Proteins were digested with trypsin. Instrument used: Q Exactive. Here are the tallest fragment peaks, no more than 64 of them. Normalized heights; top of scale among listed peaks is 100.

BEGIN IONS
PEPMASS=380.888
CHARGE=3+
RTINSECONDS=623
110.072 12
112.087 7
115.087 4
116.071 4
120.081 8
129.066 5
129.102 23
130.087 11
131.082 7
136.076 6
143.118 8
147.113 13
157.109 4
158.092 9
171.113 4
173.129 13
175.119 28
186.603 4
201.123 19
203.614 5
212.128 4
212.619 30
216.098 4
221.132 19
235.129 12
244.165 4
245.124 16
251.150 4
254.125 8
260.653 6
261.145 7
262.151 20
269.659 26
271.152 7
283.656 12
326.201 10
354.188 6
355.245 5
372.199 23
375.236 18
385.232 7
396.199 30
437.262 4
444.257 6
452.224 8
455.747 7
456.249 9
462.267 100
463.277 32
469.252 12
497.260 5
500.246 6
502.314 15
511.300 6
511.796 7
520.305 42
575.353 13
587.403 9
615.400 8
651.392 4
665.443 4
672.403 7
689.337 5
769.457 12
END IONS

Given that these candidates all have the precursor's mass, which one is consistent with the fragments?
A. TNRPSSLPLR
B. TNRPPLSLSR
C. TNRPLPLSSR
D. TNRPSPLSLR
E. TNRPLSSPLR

Chosen: B (TNRPPLSLSR). In terms of matched b and y ions, the counts are 11 for A, 15 for B, 13 for C, 12 for D and 11 for E.

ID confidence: confident
Assigned peaks: [(112.087, "imm. R-NH3"), (157.109, "y1-H2O"), (158.092, "y1-NH3"), (173.129, "internal LS-CO"), (175.119, "y1"), (186.603, "b3++"), (201.123, "internal LS"), (216.098, "b2"), (235.129, "b4++"), (245.124, "y2-NH3"), (262.151, "y2"), (271.152, "internal NR"), (283.656, "b5++"), (354.188, "b3-H2O"), (372.199, "b3"), (375.236, "y3"), (385.232, "y7++"), (444.257, "y4-H2O"), (452.224, "b4-NH3"), (462.267, "y4"), (469.252, "b4"), (511.300, "y9-H2O++"), (511.796, "y9-NH3++"), (520.305, "y9++"), (575.353, "y5"), (672.403, "y6"), (769.457, "y7")]